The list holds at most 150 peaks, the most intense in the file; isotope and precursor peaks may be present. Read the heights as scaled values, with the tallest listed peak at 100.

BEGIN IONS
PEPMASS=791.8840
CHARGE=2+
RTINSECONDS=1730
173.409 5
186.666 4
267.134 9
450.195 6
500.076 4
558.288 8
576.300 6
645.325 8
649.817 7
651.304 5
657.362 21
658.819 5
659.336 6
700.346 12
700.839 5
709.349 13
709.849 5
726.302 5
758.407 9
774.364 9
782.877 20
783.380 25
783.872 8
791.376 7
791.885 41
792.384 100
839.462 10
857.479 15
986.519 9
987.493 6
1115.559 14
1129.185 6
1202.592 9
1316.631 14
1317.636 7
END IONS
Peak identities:
- p++, 791.885
- p-NH3++, 783.380
- b7, 657.362
- p-H2O++, 782.877
- b9, 857.479
- b11, 1115.559
- b13, 1316.631
- b14++, 709.349
- b14-H2O++, 700.346
- b9-H2O, 839.462
- b8, 758.407
- b10, 986.519
- y2, 267.134
- b12, 1202.592
- b6, 558.288
- b13 iso1, 1317.636
- b13-H2O++, 649.817
- y4-H2O, 450.195
- b13++, 658.819
- y6, 726.302
- b14++ iso1, 709.849
Putative peptide: VGKDGTVTVEESNTF (99%)
Mods: none | Elemental formula: C67H107N17O27 | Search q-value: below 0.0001 | Source protein: Chaperonin GroEL (groEL2, A0A0D8FX83) | Protein positions: 167-181 | Taxon: Ferrimicrobium acidiphilum | Neutral mass: 1581.753 Da | Specificity: one end was not made by the enzyme | Order not fixed by the main ion series: V1-T6

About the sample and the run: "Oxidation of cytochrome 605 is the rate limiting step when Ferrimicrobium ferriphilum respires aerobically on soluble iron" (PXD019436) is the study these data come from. Organism(s): Ferrimicrobium acidiphilum DSM 19497. Sample conditions: strain: DSM 19497; material: cells. enzyme=trypsin. Spectra from Orbitrap Fusion, fragmentation method HCD.